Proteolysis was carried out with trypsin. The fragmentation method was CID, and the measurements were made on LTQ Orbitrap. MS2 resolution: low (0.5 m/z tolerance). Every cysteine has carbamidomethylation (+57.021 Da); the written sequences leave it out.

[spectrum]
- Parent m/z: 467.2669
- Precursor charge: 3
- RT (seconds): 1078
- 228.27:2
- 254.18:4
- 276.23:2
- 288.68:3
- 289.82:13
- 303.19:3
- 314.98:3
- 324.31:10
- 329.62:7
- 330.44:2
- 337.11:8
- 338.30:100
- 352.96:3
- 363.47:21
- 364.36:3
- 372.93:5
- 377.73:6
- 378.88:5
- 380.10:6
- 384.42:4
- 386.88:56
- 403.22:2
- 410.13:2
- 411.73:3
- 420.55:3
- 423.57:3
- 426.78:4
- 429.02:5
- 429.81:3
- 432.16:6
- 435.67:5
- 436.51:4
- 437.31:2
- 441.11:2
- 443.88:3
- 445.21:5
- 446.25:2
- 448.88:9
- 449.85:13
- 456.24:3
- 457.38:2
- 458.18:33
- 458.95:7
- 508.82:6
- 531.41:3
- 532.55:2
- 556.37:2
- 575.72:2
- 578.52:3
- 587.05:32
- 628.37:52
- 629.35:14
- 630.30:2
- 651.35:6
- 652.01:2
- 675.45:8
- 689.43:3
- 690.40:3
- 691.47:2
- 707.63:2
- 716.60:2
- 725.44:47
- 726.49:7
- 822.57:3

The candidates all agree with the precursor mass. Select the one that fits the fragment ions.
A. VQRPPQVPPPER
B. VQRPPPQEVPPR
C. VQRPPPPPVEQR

Answer: C
Matching the b and y ions to the spectrum gives 10 for A, 13 for B and 20 for C.

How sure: 99%
What each peak is:
- 303.19: y2
- 432.16: y3
- 531.41: y4
- 628.37: y5
- 725.44: y6
- 363.47: y6^2+
- 822.57: y7
- 587.05: y10^2+
- 228.27: b2
- 289.82: b5^2+
- 675.45: b6
- 338.30: b6^2+
- 386.88: b7^2+
- 629.35: y5 isotope
- 726.49: y6 isotope